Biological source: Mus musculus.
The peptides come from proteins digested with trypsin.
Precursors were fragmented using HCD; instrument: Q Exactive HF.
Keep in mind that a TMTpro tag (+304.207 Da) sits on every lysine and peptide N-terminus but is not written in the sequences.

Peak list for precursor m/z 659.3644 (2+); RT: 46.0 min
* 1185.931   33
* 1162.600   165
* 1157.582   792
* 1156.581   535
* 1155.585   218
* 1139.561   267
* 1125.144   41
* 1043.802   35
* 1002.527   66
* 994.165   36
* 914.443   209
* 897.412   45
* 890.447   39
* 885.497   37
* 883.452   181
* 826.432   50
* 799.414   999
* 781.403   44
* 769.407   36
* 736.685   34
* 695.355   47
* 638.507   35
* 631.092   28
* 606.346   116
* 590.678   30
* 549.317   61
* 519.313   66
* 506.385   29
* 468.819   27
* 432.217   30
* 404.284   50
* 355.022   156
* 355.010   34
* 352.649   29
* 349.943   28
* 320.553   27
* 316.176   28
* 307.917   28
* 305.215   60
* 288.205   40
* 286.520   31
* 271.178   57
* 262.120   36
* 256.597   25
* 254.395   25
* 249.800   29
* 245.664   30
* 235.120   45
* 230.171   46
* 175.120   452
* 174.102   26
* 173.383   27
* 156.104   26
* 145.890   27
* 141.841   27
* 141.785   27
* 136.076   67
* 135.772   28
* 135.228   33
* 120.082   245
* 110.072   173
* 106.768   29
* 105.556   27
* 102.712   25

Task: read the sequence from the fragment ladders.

Charge 2+ and m/z 659.3644 put the neutral mass of the precursor at 1316.714 Da.

y series, read from the C-terminus, beginning at water plus a proton (19.018):
y1 175.120: +156.102 = R
y2 288.205: +113.085 = L/I
y ion 549.317: +261.112 = a mass that would fit F + N
y ion 799.414: +250.097 = a mass that would fit C + F, or S + Y
y ion 914.443: +115.029 = D
From the last y ion up to MH+: 403.28 = V with the terminal +304.21

Starting from a proton (1.007), the b series reads from the N-terminus:
b1 404.284: +403.277 = V with the terminal +304.21
b2 519.313: +115.029 = D
b3 606.346: +87.033 = S
b4 769.407: +163.061 = Y
b5 826.432: +57.025 = G
b6 883.452: +57.020 = G
From the final b ion to the full peptide (MH+, water subtracted): 416.26 = a stretch of undetermined residues

Between the cleavages of b 883.452 and y 288.205, by the precursor mass: 147.07 = F

Matched peptide: VDSYGGFLR. Calculated mass: 1316.705 Da. These steps cannot tell L from I.

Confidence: near certain
Ions assigned: immonium F = 120.082 | immonium Y = 136.076 | y(1) = 175.120 | int(GGF) = 262.120 | y(2)-17 = 271.178 | y(2) = 288.205 | cleaved tag = 305.215 | b(1) = 404.284 | b(2) = 519.313 | y(5) = 549.317 | b(3) = 606.346 | y(6)-17 = 695.355 | b(4) = 769.407 | y(7)-18 = 781.403 | y(7) = 799.414 | b(5) = 826.432 | b(6) = 883.452 | y(8)-17 = 897.412 | y(8) = 914.443